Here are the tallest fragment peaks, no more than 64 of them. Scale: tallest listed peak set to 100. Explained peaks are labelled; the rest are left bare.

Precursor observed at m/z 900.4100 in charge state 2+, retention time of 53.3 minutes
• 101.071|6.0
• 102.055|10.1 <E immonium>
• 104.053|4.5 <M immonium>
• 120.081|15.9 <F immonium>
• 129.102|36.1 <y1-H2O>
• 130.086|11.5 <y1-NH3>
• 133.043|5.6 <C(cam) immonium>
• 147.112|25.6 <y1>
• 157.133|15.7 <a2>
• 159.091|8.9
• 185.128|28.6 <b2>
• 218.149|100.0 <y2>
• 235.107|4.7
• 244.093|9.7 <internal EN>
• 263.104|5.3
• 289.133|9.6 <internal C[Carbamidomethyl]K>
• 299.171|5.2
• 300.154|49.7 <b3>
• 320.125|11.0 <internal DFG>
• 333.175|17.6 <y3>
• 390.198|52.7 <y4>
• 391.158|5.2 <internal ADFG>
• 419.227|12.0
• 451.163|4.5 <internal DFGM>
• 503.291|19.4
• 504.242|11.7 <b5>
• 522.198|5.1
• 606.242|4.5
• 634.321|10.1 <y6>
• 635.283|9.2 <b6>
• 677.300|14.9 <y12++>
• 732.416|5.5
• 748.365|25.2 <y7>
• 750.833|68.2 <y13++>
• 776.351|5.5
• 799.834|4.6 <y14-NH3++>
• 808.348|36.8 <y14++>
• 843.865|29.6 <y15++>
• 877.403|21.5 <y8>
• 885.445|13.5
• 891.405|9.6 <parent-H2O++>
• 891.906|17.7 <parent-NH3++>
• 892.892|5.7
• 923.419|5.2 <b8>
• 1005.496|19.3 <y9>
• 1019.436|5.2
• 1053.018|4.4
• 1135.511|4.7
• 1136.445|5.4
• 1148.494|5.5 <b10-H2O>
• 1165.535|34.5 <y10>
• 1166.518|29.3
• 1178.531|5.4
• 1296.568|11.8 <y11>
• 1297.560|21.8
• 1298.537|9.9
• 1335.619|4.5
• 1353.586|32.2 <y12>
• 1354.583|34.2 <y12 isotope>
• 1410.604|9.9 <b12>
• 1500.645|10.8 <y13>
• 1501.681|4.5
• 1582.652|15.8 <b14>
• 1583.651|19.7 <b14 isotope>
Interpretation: IADFGMC[Carbamidomethyl]KENMLGDAK, very high
PTMs: carbamidomethylation on C7 | Formula: C75H122N20O25S3 | Theoretical neutral mass: 1798.8052 Da | From protein: Protein kinase C theta type (PRKCQ, Q04759) | Protein's organism: Homo sapiens | Neutral mass: 1798.805 Da

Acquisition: Biological source: Homo sapiens. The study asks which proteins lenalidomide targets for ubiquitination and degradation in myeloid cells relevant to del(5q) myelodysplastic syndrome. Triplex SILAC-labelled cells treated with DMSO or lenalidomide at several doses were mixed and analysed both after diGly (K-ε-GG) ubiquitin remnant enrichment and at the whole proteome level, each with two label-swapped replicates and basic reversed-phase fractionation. Experimental condition: extract: whole proteome; method: triplex SILAC (light/medium/heavy), basic reversed-phase fractionation, Q Exactive; silac mix: light lenalidomide 1 uM, medium lenalidomide 10 uM, heavy DMSO; fraction: 08. Digestion: trypsin. Fragmentation: HCD.